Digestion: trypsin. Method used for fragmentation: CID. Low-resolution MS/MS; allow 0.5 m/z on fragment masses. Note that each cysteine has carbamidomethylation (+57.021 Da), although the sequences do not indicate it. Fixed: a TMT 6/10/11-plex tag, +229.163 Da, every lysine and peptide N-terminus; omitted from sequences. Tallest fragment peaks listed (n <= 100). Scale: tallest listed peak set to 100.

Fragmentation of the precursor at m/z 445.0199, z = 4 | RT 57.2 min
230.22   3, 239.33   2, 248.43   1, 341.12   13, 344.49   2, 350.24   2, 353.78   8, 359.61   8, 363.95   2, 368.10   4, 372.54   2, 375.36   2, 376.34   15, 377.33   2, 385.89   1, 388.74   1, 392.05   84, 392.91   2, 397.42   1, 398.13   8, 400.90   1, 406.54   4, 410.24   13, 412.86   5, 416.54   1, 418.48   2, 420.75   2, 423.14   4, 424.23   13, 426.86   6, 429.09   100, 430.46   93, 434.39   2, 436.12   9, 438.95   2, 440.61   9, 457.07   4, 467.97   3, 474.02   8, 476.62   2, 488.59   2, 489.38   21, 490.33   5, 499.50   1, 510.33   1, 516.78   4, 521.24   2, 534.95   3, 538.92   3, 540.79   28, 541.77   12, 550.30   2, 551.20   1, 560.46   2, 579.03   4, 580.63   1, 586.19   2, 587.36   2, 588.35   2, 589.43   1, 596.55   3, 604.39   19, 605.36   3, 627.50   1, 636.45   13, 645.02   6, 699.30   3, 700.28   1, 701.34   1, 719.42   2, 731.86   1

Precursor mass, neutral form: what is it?
1776.050 Da; that is (m/z − 1.00728) times 4.

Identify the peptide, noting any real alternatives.
#1 RKWEDDLK | near certain

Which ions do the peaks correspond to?
376.34	y_1
377.33	y_1+i
392.05	b_5(3+)
430.46	b_6(3+)
440.61	precursor-H2O(4+)
489.38	y_2
490.33	y_2+i
604.39	y_3
605.36	y_3+i
645.02	b_6(2+)
719.42	y_4

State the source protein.
Protein phosphatase 1 regulatory subunit 12A (Ppp1r12a, Q9DBR7), residues 531 to 538.